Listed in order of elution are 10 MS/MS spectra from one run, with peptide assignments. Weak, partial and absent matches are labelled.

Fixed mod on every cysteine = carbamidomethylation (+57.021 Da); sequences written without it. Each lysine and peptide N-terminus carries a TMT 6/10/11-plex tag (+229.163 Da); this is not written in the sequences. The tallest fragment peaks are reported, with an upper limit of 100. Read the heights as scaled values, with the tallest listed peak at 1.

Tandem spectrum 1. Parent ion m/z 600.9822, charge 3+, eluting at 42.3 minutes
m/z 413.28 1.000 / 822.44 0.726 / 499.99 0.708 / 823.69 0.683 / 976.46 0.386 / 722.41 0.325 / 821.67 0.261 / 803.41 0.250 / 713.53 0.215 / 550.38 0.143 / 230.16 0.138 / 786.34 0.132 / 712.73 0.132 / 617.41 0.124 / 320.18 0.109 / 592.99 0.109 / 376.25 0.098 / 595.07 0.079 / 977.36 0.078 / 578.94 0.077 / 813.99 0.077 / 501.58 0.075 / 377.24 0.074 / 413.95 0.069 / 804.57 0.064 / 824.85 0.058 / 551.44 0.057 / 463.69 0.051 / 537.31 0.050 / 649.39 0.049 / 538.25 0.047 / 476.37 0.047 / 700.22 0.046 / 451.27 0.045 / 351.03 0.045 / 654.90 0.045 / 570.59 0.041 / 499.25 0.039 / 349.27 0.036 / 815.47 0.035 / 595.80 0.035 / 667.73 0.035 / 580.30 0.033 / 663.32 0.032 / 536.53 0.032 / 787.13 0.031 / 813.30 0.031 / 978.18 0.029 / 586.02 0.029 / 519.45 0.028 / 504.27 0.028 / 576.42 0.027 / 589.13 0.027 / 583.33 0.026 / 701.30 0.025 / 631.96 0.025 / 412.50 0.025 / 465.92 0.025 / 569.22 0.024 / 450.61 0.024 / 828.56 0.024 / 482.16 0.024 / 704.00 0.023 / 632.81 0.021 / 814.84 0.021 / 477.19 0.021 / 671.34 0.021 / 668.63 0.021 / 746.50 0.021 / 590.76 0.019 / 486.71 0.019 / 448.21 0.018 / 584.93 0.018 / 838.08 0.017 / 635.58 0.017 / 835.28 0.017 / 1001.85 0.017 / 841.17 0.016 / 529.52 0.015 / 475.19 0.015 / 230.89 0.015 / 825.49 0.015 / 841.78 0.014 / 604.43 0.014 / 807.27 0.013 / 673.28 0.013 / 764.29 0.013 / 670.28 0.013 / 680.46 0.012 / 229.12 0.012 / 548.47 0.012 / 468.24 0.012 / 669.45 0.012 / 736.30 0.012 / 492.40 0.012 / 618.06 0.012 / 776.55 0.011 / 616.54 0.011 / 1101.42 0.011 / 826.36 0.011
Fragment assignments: none
Putative peptide: unknown

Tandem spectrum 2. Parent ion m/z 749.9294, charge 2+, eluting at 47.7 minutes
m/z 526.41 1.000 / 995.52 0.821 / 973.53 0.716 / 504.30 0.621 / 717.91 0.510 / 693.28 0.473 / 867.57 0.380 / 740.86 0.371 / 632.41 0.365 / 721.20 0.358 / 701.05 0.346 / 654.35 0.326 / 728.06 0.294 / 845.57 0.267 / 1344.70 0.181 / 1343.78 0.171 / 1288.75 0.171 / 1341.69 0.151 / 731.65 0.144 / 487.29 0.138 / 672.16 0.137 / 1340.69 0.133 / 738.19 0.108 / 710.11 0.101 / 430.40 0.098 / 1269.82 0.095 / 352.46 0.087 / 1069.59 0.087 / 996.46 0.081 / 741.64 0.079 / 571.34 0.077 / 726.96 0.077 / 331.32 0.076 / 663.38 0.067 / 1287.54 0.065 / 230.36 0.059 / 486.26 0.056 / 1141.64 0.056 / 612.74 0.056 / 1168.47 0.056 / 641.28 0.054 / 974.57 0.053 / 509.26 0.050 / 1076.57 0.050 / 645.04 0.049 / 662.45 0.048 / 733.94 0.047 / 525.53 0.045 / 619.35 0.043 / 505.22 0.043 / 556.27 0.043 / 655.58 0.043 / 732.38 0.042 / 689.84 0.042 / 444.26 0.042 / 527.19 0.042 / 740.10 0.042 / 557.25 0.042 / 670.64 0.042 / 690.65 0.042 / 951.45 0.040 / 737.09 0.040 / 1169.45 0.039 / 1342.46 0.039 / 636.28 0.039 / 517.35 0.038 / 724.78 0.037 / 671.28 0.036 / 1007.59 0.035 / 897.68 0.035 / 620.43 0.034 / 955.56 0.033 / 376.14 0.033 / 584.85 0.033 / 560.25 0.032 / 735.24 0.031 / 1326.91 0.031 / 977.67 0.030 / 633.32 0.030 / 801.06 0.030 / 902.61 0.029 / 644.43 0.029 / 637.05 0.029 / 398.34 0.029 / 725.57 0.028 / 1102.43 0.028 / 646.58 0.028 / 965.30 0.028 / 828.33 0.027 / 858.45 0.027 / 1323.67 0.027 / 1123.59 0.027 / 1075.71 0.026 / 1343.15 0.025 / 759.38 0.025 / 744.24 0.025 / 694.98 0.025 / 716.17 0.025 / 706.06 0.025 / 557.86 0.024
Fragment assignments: 331.32 (b1+), 430.40 (b2+), 487.29 (y2-NH3+), 504.30 (y2+), 505.22 (y2+ iso1), 517.35 (b3+), 526.41 (y7-H2O++), 632.41 (b4+), 633.32 (b4+ iso1), 740.86 (precursor-H2O++), 867.57 (y5+), 995.52 (b7+), 996.46 (b7+ iso1), 1069.59 (y7+), 1123.59 (b8+)
Putative peptide: TVSDLIDQK with a sodium ion in place of a proton (+21.982 Da) (unlocalised) [probable]

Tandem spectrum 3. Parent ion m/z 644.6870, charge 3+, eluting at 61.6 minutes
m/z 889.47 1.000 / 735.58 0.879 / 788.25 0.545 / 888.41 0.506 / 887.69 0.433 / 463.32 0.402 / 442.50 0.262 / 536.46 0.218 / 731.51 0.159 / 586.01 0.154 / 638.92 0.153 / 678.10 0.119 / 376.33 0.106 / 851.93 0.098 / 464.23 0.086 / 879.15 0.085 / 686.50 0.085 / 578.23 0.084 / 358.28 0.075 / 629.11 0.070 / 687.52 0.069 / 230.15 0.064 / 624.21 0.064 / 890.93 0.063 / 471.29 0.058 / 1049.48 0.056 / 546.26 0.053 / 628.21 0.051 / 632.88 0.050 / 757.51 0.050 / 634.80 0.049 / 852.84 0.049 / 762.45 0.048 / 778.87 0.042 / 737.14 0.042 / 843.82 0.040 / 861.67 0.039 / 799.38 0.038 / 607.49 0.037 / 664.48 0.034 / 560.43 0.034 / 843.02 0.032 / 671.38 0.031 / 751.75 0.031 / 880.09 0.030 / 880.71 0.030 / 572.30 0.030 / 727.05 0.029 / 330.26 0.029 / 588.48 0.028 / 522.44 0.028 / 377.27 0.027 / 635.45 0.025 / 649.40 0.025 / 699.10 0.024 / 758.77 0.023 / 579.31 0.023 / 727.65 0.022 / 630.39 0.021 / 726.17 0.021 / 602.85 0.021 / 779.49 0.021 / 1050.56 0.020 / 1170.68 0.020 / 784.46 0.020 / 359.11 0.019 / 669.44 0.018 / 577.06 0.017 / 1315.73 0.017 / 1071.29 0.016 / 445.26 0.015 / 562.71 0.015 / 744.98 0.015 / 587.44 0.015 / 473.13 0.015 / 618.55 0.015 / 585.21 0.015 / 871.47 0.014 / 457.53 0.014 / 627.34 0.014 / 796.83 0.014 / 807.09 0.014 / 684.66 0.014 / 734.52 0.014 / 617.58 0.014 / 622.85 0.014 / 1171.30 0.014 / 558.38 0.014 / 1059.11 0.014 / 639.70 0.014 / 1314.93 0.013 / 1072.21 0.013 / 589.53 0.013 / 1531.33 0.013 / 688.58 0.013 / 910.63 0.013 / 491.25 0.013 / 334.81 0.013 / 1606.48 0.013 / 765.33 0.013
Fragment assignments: 330.26 (a1+), 376.33 (y1+), 377.27 (y1+ iso1), 463.32 (y2+), 464.23 (y2+ iso1), 471.29 (b2+), 536.46 (b7++), 560.43 (y3-H2O+), 578.23 (y3+), 586.01 (b8++), 588.48 (y8++), 638.92 (precursor-H2O+++), 649.40 (y4+), 678.10 (b10++), 686.50 (b4+), 731.51 (y11++), 735.58 (b11++), 757.51 (b5+), 762.45 (y5+), 788.25 (y12++), 861.67 (y6+), 1170.68 (b8+)
Putative peptide: QISQAYEVLADSK with a sodium ion in place of a proton (+21.982 Da) (unlocalised) [probable]
Protein match: DnaJ homolog subfamily A member 1 (Dnaja1, P63037) | Residues: 47-59 | Taxon: Mus musculus

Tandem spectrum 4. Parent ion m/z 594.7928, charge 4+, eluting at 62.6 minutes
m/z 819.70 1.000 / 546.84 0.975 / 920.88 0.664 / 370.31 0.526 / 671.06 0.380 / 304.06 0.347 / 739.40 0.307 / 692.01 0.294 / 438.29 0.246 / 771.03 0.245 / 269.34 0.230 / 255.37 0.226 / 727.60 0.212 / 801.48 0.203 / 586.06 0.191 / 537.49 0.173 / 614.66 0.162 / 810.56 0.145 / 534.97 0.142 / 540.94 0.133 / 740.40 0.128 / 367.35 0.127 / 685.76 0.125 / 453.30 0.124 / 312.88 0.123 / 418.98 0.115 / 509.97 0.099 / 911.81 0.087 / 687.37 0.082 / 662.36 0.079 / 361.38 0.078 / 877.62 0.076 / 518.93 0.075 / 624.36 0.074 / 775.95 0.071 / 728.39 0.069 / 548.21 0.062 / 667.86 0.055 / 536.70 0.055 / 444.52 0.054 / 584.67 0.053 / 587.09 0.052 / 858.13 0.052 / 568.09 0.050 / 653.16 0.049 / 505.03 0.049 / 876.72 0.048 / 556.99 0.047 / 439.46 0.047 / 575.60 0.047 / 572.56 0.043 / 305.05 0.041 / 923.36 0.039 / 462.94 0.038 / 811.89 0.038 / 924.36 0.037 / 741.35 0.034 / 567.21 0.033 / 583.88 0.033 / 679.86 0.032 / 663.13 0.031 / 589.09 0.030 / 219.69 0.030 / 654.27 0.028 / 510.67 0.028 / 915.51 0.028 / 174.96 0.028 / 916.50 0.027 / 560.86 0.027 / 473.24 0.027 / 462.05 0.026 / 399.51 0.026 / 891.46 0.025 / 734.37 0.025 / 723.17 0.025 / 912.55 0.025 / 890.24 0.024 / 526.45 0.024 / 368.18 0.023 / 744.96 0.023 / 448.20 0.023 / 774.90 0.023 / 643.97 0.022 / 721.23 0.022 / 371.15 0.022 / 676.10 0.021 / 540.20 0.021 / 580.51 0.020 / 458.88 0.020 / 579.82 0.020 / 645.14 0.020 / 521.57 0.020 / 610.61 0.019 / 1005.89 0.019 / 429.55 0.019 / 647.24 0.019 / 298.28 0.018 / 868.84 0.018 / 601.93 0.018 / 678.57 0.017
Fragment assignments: 269.34 (b3++), 304.06 (y2+), 312.88 (b4++), 367.35 (b1+), 368.18 (b1+ iso1), 370.31 (b5++), 418.98 (b6++ or y3+), 438.29 (b2+), 439.46 (b2+ iso1), 537.49 (b3+), 548.21 (y4+), 614.66 (y10++), 624.36 (b4+), 671.06 (y11++), 687.37 (b11++), 727.60 (y12++), 739.40 (b5+), 740.40 (b5+ iso1), 771.03 (y13++), 801.48 (b13++), 810.56 (y14-H2O++), 819.70 (y14++), 920.88 (y16++), 923.36 (b7+)
Putative peptide: HAVSDPSILDSLDLNEDER, carrying a sodium ion in place of a proton (+21.982 Da) at an undetermined site [probable]

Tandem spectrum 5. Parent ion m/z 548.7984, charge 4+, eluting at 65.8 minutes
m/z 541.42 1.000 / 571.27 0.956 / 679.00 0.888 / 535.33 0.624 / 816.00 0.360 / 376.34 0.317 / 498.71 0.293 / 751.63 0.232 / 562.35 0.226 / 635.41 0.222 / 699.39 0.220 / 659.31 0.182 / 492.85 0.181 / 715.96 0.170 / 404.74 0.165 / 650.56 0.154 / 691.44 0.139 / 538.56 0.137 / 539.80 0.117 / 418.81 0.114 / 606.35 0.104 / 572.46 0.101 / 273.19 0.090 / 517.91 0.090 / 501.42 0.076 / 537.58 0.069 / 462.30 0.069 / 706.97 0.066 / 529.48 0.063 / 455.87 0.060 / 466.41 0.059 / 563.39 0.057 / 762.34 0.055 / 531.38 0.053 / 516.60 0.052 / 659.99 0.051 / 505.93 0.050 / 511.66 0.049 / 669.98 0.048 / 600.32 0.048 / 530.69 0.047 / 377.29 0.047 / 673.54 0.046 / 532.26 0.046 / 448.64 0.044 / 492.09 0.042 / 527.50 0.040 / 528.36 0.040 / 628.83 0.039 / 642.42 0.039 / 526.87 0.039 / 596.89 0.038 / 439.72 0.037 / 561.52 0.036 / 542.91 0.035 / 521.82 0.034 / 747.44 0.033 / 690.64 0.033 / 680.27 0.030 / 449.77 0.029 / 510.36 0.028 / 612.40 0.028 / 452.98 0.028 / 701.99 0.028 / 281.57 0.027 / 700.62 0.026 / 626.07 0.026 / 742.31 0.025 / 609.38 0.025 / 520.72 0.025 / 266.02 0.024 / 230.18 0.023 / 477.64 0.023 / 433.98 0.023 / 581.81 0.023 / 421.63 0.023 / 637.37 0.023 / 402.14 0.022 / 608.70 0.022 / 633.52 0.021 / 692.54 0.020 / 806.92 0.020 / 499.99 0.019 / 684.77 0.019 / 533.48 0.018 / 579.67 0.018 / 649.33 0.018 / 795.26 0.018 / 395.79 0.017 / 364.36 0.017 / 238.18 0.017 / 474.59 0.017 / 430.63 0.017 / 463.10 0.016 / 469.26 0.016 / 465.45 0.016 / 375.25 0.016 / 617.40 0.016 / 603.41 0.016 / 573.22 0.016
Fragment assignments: 376.34 (y1+), 377.29 (y1+ iso1), 418.81 (b6++), 498.71 (y11+++), 517.91 (y12+++), 541.42 (y13+++), 562.35 (y2+), 563.39 (y2+ iso1), 571.27 (b3+), 572.46 (b3+ iso1), 635.41 (y9++), 642.42 (b4+), 650.56 (b11-H2O++), 659.31 (b11++), 679.00 (y10++), 691.44 (y3+), 692.54 (y3+ iso1), 699.39 (b5+), 715.96 (b12++), 751.63 (b13++), 762.34 (y4+), 816.00 (b14++)
Putative peptide: LIDAGHSEAATIAEWK + a sodium ion in place of a proton (+21.982 Da) (site open) [probable]

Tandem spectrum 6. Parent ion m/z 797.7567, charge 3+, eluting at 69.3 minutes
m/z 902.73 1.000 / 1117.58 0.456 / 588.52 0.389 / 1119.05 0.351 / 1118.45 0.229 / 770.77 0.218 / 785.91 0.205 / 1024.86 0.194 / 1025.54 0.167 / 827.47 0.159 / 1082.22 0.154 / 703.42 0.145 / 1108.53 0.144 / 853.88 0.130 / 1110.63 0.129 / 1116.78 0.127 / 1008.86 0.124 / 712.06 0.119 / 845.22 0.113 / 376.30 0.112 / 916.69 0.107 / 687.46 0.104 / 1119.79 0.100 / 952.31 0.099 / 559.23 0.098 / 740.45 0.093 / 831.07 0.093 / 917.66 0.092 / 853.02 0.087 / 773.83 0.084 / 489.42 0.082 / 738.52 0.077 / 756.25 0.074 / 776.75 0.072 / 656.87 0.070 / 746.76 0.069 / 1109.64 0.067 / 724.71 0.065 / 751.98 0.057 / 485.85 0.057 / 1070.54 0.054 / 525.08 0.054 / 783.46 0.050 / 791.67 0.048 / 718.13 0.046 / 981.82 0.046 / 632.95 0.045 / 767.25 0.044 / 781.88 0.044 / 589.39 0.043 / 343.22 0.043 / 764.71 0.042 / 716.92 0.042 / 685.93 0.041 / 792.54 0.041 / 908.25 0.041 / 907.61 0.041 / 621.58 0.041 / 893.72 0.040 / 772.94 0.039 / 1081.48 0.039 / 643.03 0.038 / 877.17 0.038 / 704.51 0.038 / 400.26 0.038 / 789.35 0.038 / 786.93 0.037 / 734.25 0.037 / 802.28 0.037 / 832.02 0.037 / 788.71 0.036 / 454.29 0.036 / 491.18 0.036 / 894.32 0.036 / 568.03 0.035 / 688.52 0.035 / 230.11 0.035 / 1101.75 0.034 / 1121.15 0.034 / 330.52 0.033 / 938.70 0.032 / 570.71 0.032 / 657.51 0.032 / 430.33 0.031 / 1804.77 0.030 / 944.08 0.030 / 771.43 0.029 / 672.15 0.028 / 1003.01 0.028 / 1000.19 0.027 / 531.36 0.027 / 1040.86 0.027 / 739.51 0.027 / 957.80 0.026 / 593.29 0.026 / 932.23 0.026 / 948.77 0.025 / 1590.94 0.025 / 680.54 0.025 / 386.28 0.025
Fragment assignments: none
Putative peptide: unidentified

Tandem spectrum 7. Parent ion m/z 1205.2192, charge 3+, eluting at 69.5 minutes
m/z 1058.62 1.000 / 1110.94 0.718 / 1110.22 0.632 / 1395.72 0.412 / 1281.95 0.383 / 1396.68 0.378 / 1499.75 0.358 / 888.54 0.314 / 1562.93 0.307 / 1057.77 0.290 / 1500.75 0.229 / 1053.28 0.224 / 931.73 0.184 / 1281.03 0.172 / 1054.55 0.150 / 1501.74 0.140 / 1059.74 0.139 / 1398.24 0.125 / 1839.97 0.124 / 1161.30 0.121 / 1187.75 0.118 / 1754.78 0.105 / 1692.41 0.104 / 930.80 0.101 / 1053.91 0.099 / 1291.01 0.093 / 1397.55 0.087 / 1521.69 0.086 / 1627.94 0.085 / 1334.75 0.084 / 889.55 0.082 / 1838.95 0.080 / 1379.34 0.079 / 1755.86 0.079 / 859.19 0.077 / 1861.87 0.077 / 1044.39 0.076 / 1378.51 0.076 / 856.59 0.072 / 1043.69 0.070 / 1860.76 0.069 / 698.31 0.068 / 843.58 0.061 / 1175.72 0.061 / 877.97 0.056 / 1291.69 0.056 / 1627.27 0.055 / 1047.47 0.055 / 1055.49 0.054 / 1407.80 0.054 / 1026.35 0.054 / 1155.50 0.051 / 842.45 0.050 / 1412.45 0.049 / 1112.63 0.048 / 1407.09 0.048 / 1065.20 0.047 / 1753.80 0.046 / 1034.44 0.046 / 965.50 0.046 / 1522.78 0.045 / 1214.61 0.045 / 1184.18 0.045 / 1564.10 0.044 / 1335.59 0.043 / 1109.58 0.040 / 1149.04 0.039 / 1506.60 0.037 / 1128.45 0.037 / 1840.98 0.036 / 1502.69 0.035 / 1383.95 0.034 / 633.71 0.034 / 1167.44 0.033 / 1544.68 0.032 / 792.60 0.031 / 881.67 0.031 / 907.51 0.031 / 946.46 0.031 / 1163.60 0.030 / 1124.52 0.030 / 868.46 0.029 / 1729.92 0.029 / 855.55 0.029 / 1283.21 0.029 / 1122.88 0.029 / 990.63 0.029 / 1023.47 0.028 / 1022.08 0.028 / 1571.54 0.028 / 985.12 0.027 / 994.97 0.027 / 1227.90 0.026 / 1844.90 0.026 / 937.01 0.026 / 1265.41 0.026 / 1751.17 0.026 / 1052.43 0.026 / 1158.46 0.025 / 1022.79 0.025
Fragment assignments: none
Putative peptide: not identified

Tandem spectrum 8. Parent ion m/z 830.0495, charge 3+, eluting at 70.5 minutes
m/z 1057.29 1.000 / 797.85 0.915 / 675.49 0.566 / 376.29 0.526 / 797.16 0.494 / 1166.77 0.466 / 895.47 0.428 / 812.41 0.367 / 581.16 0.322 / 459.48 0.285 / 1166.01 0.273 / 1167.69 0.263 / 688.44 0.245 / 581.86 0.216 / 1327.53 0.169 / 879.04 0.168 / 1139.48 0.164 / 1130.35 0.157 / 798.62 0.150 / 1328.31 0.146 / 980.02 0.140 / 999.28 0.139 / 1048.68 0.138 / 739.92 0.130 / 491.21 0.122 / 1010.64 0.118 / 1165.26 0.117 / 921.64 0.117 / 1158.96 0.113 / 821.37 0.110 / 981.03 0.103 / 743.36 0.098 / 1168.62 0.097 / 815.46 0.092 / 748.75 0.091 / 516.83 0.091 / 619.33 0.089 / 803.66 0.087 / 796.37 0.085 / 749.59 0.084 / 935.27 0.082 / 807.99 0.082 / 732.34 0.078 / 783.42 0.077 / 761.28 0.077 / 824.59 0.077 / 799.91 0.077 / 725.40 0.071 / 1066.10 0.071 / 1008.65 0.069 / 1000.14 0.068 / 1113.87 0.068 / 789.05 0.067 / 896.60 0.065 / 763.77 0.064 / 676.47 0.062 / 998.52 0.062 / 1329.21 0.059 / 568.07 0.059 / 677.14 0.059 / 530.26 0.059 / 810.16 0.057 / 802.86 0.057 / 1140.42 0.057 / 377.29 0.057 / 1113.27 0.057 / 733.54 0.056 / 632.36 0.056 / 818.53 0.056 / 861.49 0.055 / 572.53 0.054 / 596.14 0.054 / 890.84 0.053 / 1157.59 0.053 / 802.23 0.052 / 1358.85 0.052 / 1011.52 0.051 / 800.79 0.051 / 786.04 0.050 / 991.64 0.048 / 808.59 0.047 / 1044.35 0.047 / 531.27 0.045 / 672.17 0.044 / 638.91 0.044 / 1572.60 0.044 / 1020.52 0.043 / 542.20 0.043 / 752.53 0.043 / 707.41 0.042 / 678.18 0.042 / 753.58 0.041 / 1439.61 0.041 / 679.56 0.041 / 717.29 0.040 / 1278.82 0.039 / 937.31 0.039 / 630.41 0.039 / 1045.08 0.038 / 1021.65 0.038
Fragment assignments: 376.29 (y1+), 377.29 (y1+ iso1), 491.21 (y2+), 530.26 (b3+), 619.33 (y3+), 638.91 (y8++), 675.49 (b9++), 688.44 (y9++), 732.34 (y4+), 739.92 (b10++), 796.37 (a5+), 797.16 (b11++), 879.04 (b12++), 895.47 (y5+), 896.60 (y5+ iso1), 935.27 (b13++), 980.02 (y13++), 999.28 (b14++), 1010.64 (y6+), 1011.52 (y6+ iso1), 1057.29 (b15++), 1139.48 (y7+), 1140.42 (y7+ iso1)
Putative peptide: GNEFFCEVDEDYIQDK, carrying a sodium ion in place of a proton (+21.982 Da) at an undetermined site [possible]

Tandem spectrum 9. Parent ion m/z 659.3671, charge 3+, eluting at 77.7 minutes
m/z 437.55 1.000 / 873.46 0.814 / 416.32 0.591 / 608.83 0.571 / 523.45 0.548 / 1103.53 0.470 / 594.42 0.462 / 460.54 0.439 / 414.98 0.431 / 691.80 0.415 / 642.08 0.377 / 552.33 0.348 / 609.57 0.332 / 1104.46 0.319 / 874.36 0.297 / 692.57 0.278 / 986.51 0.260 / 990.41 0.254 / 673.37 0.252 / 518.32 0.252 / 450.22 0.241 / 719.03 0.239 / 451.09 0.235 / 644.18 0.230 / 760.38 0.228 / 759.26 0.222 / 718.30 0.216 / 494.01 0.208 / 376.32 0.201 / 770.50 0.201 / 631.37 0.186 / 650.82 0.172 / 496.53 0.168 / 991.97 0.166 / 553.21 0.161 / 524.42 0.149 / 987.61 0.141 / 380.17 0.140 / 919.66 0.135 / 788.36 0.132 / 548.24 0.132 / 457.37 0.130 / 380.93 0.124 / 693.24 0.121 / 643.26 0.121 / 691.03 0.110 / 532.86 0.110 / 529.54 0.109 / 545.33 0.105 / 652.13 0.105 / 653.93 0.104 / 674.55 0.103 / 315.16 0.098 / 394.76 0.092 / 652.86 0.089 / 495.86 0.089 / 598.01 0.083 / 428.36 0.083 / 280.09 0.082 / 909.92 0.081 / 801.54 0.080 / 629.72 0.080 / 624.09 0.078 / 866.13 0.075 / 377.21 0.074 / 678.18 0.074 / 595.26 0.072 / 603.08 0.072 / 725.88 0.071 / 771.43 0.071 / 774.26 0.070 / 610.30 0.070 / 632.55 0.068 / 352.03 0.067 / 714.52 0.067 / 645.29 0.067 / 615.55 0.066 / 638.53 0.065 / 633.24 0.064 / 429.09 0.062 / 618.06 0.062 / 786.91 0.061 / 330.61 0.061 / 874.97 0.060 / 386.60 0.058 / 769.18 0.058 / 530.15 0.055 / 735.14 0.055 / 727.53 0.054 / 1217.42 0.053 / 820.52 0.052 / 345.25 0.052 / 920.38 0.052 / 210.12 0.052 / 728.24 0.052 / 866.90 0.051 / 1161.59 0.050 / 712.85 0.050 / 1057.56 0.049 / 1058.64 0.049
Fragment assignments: 376.32 (y1+), 377.21 (y1+ iso1), 437.55 (y6++), 494.01 (y7++), 495.86 (b7++), 518.32 (b3+), 523.45 (y2+), 524.42 (y2+ iso1), 529.54 (y8++), 552.33 (b8++), 594.42 (y3+), 595.26 (y3+ iso1), 608.83 (b9++), 609.57 (y9++), 631.37 (b4+), 632.55 (b4+ iso1), 673.37 (y10++ or y4-H2O+), 691.80 (b11++), 718.30 (b12-H2O++), 727.53 (b12++), 759.26 (b5+), 760.38 (y5+), 873.46 (y6+), 874.36 (y6+ iso1), 986.51 (y7+), 987.61 (y7+ iso1), 990.41 (b7+), 1057.56 (y8+), 1103.53 (b8+), 1104.46 (b8+ iso1)
Putative peptide: GCALQCAILS[-18.0106]PAFK [probable]
Mods: dehydration on S10 | Chemical formula: C83[13C]8H148N20[15N]2O22S2 | Theoretical neutral mass: 1975.0789 Da | Explained intensity: 51% | Cleavages seen: 10 of 13

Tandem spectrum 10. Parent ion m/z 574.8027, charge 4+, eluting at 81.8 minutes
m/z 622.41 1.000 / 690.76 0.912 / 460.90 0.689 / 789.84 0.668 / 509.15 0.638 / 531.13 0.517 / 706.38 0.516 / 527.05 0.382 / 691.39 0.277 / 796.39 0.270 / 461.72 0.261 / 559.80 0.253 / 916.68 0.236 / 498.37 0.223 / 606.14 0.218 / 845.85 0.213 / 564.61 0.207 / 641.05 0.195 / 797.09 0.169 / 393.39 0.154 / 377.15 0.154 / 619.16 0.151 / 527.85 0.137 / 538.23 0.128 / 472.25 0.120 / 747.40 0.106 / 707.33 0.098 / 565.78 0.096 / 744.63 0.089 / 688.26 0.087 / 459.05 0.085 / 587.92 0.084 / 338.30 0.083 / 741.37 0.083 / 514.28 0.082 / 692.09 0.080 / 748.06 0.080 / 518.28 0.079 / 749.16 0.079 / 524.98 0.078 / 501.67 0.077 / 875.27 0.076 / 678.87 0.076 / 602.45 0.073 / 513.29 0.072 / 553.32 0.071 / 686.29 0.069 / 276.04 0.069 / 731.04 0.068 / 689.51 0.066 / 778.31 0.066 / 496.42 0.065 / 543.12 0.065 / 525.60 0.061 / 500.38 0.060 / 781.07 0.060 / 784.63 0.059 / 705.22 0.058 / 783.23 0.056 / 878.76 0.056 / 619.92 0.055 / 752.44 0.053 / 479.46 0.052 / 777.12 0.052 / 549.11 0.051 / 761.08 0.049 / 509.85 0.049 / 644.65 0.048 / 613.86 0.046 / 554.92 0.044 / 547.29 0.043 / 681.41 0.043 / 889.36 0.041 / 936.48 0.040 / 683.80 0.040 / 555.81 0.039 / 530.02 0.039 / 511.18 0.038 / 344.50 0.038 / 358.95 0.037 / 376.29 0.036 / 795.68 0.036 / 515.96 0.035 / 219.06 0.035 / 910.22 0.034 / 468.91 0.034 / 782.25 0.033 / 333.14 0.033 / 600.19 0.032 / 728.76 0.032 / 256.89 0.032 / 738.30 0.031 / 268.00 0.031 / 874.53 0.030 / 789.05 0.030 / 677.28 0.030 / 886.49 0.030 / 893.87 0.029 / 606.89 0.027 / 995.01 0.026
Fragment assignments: none
Putative peptide: no peptide assigned

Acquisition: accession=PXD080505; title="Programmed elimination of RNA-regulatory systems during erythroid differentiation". The study's record names Homo sapiens and Mus musculus. The study asks how the CTLH (GID) ubiquitin ligase complex, directed by YPEL5, eliminates RNA-regulatory proteins during late erythropoiesis. These runs are the 12 basic reversed-phase fractions of one TMT-multiplexed proteomics experiment on sorted blood reticulocytes, apparently comparing mice deficient in UBE2H or MAEA (CTLH pathway components) with controls. Sample conditions: material: sorted blood reticulocytes; method: TMT multiplexed, SPS-MS3 with FAIMS; fraction: BPRP fraction 06. For digestion, trypsin was used. Ion dissociation was performed by CID. Fragment tolerance: 0.5 m/z.